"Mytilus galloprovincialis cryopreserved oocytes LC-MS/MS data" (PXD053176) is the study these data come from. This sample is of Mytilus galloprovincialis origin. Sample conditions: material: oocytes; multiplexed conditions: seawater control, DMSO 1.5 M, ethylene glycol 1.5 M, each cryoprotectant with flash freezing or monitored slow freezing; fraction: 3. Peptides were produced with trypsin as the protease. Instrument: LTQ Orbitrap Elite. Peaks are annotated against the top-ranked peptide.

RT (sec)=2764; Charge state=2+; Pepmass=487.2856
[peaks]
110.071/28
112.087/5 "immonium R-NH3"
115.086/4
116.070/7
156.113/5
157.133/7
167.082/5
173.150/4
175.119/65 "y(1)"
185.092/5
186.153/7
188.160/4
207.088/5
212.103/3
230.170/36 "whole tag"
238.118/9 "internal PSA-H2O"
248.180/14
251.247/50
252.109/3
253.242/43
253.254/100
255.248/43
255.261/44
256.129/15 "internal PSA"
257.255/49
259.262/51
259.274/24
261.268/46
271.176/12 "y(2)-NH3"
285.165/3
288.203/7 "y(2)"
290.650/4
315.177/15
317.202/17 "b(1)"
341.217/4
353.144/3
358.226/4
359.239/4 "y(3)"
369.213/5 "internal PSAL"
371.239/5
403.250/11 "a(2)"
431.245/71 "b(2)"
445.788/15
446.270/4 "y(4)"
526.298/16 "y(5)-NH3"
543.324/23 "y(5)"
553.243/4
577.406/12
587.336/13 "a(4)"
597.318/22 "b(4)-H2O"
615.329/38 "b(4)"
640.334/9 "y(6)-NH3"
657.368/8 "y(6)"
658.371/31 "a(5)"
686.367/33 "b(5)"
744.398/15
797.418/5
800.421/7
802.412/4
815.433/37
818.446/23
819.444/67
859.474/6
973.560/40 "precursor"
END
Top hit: [+229.1629]-SNPSALR
Match probability: 99%
Next best: n/a
Modifications: a TMT 6/10/11-plex tag on the N-terminus; Molecular formula: C38[13C]4H73N12[15N]O13; Backbone bonds with an ion: 6 of 6; Protein match: Transitional endoplasmic reticulum ATPase (MGAL_10B073396, A0A8B6DJV9); Location: 400-406; Species: Mytilus galloprovincialis; Neutral mass: 972.557 Da